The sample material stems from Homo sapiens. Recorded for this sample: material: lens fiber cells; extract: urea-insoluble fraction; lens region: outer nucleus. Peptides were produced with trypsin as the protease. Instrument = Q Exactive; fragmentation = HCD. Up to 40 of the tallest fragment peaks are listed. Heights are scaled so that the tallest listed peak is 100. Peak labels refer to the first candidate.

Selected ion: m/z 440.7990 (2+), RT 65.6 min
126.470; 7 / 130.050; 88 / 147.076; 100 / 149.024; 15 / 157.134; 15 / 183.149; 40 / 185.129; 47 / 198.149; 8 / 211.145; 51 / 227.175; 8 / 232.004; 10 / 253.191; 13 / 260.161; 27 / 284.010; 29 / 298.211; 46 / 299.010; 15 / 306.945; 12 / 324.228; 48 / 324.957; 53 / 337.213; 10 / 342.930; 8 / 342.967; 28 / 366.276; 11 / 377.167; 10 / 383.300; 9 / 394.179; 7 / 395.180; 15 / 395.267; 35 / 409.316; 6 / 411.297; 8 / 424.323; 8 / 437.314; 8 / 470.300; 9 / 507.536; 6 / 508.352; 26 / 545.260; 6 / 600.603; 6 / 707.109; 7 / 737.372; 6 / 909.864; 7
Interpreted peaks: 147.076 = y1 | 260.161 = y2 | 470.300 = y4 | 185.129 = b2 | 298.211 = b3 | 411.297 = b4 | 508.352 = b5 | 130.050 = y1-NH3 | 157.134 = a2 | 383.300 = a4 | 183.149 = internal LP-CO | 211.145 = internal LP | 227.175 = internal LL | 324.228 = internal LLP | 395.267 = internal ALLP | 437.314 = internal LLPL
Putative IDs:
1) IALLPLLQ (confidence 99%)
Theoretical neutral mass: 879.5793 Da | Share of listed intensity explained: 65% | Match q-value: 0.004 | Neutral mass: 879.583 Da | Order not fixed by the main ion series: I1-A2